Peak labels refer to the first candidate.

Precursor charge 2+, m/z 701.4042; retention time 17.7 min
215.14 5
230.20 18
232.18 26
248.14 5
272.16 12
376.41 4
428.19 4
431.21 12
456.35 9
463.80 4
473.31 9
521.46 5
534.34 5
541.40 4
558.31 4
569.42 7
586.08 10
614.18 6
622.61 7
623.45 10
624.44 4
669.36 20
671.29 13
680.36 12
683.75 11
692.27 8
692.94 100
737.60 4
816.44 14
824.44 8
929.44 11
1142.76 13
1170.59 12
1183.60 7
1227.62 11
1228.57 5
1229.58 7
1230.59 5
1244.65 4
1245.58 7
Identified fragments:
ion	m/z
y2-NH3	215.14
y2	232.18
y5-H2O 2+	272.16
y4-NH3	431.21
b2-NH3 or y9-H2O 2+	456.35
b2	473.31
b8 2+	521.46
y10-H2O 2+	534.34
a3	558.31
b3-NH3	569.42
b9 2+	586.08
precursor-H2O 2+	692.27
y8	816.44
b6-NH3	824.44
y9	929.44
b9	1170.59
b10	1227.62
b10 13C	1228.57
Putative IDs:
1. [TMT6plex]-SRLPASLSEGR (confidence 99%)
Mods: a TMT 6/10/11-plex tag on the N-terminus | Formula: C56[13C]4H105N18[15N]O19 | Precursor error: -0.0 ppm | Intensity explained: 39% | Backbone bonds with an ion: 5 of 10 | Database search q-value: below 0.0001 | Protein: Mucin-2 (Fcgbp, E9Q9C6) | Species: Mus musculus | Order taken from the database: S1-R2, P4-S8

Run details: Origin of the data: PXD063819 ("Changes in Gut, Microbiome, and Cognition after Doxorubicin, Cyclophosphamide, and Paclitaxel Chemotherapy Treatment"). Source species: Mus musculus. Mice were treated with chemotherapy (doxorubicin, cyclophosphamide and paclitaxel) to relate intestinal inflammation, gut microbiome changes and cognitive changes. Proteins were quantified in one TMT multiplex combining treated and control samples, split into basic-pH super-fractions. Digestion enzyme: trypsin. MS instrument: Orbitrap Eclipse. Fragment tolerance: 0.5 m/z.